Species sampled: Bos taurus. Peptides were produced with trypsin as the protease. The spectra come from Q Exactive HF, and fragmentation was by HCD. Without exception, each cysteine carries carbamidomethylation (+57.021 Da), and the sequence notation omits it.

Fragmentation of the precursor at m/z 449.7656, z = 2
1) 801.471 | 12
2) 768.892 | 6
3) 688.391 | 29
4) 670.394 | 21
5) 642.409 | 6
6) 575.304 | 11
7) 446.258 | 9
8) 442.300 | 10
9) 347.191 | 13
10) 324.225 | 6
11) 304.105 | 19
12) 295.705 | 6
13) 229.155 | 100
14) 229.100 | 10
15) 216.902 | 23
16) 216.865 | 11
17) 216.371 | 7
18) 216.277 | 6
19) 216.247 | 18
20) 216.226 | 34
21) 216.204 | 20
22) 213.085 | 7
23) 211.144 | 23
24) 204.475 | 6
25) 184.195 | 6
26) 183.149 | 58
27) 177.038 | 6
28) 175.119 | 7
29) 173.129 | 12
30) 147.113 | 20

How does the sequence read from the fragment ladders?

The neutral mass of the precursor (m/z 449.7656, 2+) is 897.517 Da.

y series, read from the C-terminus, starting from water plus a proton (19.018):
y1 147.113: +128.095 = K
y3 347.191: +200.078 = a mass that would fit A + E
y4 446.258: +99.067 = V
y5 575.304: +129.046 = E
y6 688.391: +113.087 = L/I
y7 801.471: +113.080 = L/I
From the last y ion up to MH+: 97.05 = P

The b series goes from the N-terminus, and its starting value is a proton (1.007):
b2 211.144: +210.137 = a mass that would fit L/I + P
b3 324.225: +113.081 = L/I

What the steps support is PLLEV<200.078>K; they leave the rest open. L stands for leucine or isoleucine, which have the same mass.

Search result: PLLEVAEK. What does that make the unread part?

Gap 200.078 -> AE (200.080)
Peptide mass: 897.517 Da (calculated).

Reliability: 99%
Labelled peaks: 147.113: y1, 183.149: a2, 211.144: b2, 324.225: b3, 347.191: y3, 446.258: y4, 575.304: y5, 688.391: y6, 801.471: y7